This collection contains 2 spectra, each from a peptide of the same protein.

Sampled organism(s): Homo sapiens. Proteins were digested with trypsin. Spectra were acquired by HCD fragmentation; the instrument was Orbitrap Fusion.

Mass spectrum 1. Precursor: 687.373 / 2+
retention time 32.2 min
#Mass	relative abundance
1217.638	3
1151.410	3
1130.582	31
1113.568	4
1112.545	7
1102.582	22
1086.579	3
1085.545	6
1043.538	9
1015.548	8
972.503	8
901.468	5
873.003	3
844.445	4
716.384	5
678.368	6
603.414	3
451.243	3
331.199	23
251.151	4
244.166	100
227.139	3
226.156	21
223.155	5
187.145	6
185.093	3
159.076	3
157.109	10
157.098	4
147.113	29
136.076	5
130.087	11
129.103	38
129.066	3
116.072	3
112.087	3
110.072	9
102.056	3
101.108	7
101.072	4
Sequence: RPWYIQGAASPK
Posterior probability: 99%
Assigned peaks: [(101.072, "imm. Q"), (101.108, "imm. K"), (112.087, "imm. R-NH3"), (129.066, "internal GA"), (129.103, "y1-H2O+"), (130.087, "y1-NH3+"), (136.076, "imm. Y"), (147.113, "y1+"), (157.098, "internal SP-CO"), (159.076, "internal AS"), (185.093, "internal SP"), (226.156, "y2-H2O+"), (227.139, "y2-NH3+"), (244.166, "y2+"), (331.199, "y3+"), (451.243, "b7++"), (678.368, "precursor-H2O++"), (716.384, "b5+"), (844.445, "b6+"), (901.468, "b7+"), (972.503, "b8+"), (1015.548, "a9+"), (1043.538, "b9+"), (1102.582, "y10-H2O+"), (1112.545, "b10-H2O+"), (1113.568, "b10-NH3+"), (1130.582, "b10+"), (1217.638, "y11+")]

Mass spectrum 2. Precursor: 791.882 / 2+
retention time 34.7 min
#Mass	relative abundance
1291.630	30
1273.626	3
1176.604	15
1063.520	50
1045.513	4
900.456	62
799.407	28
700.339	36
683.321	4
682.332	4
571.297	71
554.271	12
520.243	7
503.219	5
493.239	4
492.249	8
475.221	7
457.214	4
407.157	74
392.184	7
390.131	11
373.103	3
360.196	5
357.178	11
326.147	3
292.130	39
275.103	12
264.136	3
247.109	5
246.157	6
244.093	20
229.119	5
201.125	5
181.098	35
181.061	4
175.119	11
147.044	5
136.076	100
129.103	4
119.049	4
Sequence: YQDLYTVEPNNAR
Posterior probability: 99%
Assigned peaks: [(136.076, "imm. Y"), (175.119, "y1+"), (201.125, "internal TV"), (229.119, "internal DL"), (244.093, "internal QD"), (246.157, "y2+"), (264.136, "a2+"), (275.103, "b2-NH3+"), (292.130, "b2+"), (326.147, "internal PNN"), (357.178, "internal QDL"), (360.196, "y3+"), (390.131, "b3-NH3+"), (392.184, "internal DLY"), (407.157, "b3+"), (457.214, "y4-NH3+"), (492.249, "a4+"), (503.219, "b4-NH3+"), (520.243, "b4+"), (554.271, "y5-NH3+"), (571.297, "y5+"), (682.332, "y6-H2O+"), (700.339, "y6+"), (799.407, "y7+"), (900.456, "y8+"), (1045.513, "y9-H2O+"), (1063.520, "y9+"), (1176.604, "y10+"), (1273.626, "y11-H2O+"), (1291.630, "y11+")]

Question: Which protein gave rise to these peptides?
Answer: Voltage-dependent calcium channel subunit alpha-2/delta-1 (CACNA2D1, P54289).

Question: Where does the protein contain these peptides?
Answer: YQDLYTVEPNNAR (64-76), RPWYIQGAASPK (241-252).

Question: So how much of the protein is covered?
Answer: The covered part amounts to 25 of 1103 residues (2%).